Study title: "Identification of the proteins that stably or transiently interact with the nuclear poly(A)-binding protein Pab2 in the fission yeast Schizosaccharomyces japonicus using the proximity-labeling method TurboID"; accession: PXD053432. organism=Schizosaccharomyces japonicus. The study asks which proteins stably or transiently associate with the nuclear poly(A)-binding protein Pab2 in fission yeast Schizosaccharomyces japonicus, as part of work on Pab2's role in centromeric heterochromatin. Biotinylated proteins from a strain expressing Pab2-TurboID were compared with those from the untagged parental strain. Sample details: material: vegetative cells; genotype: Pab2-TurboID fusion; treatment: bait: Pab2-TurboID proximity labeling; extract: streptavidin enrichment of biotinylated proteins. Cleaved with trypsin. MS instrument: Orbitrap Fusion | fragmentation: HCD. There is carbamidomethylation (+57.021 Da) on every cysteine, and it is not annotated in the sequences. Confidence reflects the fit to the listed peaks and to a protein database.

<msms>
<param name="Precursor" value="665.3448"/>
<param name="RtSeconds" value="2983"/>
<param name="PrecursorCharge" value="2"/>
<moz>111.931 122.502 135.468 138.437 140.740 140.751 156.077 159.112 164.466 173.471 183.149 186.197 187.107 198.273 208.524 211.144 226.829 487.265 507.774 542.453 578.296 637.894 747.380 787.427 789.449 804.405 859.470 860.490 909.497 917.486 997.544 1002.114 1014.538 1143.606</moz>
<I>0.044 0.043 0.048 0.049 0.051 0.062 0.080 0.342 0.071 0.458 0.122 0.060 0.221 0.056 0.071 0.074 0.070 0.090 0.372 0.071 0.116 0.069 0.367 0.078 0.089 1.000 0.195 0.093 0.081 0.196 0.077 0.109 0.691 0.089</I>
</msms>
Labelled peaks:
156.08,y1 +H
487.27,y4 +FLA
747.38,y6 +PY
804.41,y7 +G
917.49,y8 +I
1014.54,y9 +P
507.77,y9²⁺
187.11,b2 +SV
159.11,a2
183.15,int. PI-CO
211.14,int. PI
Top candidate: SVEPIGPYFLAH, 0.99
Elemental formula: C64H92N14O17
Calculated mass: 1328.6765 Da
Cleavages seen: 7 of 11
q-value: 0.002
Taxon: Schizosaccharomyces japonicus
Peptide ends: one end was not made by the enzyme
Residues whose order the peaks leave open: S1-V2, P7-Y8, F9-A11